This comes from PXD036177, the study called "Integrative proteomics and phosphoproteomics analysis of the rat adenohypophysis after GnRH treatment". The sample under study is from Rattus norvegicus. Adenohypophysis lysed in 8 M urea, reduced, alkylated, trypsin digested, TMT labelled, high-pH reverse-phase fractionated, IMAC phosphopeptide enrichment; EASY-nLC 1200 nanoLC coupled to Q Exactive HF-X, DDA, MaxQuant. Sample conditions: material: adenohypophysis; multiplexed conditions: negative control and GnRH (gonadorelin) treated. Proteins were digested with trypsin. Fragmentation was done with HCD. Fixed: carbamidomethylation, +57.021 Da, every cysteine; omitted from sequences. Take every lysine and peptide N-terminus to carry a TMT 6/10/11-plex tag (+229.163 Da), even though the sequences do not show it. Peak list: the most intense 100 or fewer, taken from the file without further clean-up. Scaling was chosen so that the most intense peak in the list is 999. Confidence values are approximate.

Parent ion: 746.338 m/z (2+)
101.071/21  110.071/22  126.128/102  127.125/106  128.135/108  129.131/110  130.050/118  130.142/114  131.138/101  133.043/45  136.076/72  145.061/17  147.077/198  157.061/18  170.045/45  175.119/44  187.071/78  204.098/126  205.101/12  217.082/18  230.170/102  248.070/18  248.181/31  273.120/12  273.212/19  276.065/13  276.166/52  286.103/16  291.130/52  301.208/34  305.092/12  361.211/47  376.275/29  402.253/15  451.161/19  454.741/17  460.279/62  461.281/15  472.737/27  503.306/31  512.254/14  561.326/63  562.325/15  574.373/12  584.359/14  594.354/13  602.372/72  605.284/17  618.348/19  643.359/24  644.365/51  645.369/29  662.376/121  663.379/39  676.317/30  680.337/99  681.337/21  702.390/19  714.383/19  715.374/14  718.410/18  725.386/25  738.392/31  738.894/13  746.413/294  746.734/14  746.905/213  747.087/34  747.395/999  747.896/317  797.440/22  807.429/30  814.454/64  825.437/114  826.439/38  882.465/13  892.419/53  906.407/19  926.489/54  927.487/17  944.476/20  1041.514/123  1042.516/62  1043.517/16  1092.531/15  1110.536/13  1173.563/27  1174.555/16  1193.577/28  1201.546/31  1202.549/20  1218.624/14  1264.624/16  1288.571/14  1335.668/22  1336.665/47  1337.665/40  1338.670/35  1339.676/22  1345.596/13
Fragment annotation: imm. Q 101.071; tag reporter 126.128; tag reporter 127.125; tag reporter 128.135; tag reporter 129.131; tag reporter 130.142; tag reporter 131.138; imm. C(cam) 133.043; imm. Y 136.076; SG internal 145.061; y1 147.077; y2-NH3 187.071; y2 204.098; y2 M+1 205.101; TD internal 217.082; tag ion 230.170; CS internal 248.070; y3-H2O 273.120; DC internal 276.065; y3 291.130; CSG internal 305.092; b1 361.211; y4 451.161; b2 460.279; b2 M+1 461.281; b3 561.326; b3 M+1 562.325; b4-H2O 644.365; b4-H2O M+1 645.369; b4 662.376; b4 M+1 663.379; a5 797.440; b5-H2O 807.429; b5 825.437; b5 M+1 826.439; b6 926.489; b6 M+1 927.487; b7 1041.514; b7 M+1 1042.516; b7 M+2 1043.517; b8 1201.546; b8 M+1 1202.549; b9 1288.571; b10 1345.596
Sequence: MVTTYTDCSGQ
Match confidence: secure, 99%
Chemical formula: C58[13C]4H99N14[15N]O23S2 | Backbone bonds with an ion: 10 of 10 | Termini: one end was not made by the enzyme